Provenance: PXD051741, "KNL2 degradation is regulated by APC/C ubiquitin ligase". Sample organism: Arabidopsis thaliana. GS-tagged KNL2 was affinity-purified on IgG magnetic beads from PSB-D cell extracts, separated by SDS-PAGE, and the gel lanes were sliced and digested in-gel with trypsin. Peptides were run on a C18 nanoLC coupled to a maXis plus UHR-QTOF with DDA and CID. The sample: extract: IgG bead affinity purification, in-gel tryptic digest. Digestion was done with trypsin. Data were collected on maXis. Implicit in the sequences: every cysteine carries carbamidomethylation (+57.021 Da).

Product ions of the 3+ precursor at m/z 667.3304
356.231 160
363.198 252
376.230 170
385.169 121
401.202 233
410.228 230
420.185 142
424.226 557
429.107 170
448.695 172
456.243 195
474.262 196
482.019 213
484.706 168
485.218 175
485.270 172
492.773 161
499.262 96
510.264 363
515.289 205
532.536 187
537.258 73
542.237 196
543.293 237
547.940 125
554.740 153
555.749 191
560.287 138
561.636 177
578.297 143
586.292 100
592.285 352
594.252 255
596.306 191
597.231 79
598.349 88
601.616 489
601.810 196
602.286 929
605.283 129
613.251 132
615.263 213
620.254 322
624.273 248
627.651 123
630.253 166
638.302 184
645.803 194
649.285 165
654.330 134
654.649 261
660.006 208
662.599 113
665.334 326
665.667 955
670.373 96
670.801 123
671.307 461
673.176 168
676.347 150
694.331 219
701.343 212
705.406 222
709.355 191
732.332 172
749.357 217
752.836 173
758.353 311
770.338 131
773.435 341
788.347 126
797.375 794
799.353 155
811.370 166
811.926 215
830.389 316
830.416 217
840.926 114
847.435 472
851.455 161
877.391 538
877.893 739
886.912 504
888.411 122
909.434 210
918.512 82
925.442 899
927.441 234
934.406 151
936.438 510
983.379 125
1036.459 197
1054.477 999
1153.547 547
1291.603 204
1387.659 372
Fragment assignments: {"363.198": "y3+", "510.264": "y4+", "797.375": "y7+", "925.442": "y8+", "1054.477": "y9+", "1153.547": "y10+", "645.803": "y11++", "1387.659": "y12+", "694.331": "y12++", "758.353": "y13++", "886.912": "y15++", "936.438": "y16++", "356.231": "b3+", "485.270": "b4+", "847.435": "b7+", "424.226": "b7++", "1036.459": "y9-H2O+", "749.357": "y13-H2O++", "877.893": "y15-H2O++", "927.441": "y16-H2O++", "596.306": "b5-NH3+", "830.416": "b7-NH3+", "701.343": "b12-H2O++"}
Assignment: KVQEQPHVEQESAFSTR, probability 99%
Molecular formula: C85H134N26O30
Theoretical neutral mass: 1998.9759 Da
Precursor mass error: -3.3 ppm
Residues whose order the peaks leave open: E11-A13, S15-R17